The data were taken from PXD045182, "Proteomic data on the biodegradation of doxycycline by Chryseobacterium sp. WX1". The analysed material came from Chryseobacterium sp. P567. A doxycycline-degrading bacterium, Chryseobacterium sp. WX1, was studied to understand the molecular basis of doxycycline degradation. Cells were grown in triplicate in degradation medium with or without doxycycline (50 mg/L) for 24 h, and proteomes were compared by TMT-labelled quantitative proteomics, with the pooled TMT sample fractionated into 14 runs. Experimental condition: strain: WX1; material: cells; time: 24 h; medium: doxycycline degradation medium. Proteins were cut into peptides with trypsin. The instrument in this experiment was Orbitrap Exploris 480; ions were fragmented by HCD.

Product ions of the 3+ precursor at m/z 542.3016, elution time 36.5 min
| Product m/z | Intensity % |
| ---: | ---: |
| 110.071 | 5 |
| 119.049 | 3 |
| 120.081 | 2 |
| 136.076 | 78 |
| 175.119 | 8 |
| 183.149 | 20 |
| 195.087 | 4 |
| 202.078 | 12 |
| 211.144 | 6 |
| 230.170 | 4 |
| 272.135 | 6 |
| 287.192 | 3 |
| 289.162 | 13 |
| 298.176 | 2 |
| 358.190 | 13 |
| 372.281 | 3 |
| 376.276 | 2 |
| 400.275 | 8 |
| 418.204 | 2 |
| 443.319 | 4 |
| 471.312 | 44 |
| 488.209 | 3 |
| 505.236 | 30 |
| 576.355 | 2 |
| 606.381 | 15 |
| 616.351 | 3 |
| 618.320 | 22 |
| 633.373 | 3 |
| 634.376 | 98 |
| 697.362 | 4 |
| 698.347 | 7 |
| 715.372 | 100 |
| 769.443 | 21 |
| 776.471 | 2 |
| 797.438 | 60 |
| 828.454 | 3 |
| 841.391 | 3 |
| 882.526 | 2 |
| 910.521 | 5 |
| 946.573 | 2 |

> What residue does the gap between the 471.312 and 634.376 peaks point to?
A gap of 163.064 fits tyrosine (Y), residue mass 163.063.

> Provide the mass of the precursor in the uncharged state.
It comes to 1623.883 Da, via (m/z − 1.00728) × 3.

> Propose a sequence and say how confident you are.
[+229.1629]-GLAYYIPLSENR
Confidence: near certain, 99%

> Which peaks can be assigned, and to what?
136.076 [imm. Y]; 175.119 [y1]; 183.149 [int(IP-CO)]; 211.144 [int(IP)]; 230.170 [whole tag]; 272.135 [y2-NH3]; 287.192 [b1]; 289.162 [y2]; 298.176 [int(PLS)]; 358.190 [y6 2+]; 372.281 [a2]; 400.275 [b2]; 418.204 [y3]; 443.319 [a3]; 471.312 [b3]; 488.209 [y4-NH3]; 505.236 [y4]; 606.381 [a4]; 618.320 [y5]; 634.376 [b4]; 697.362 [y6-H2O]; 698.347 [y6-NH3]; 715.372 [y6]; 769.443 [a5]; 797.438 [b5]; 828.454 [y7]; 882.526 [a6]; 910.521 [b6]

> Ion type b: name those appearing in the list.
b1, b2, b3, b4, b5 and b6.

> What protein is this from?
DNA polymerase I (polA, A0A411DN72, Chryseobacterium indologenes), residues 400 to 411.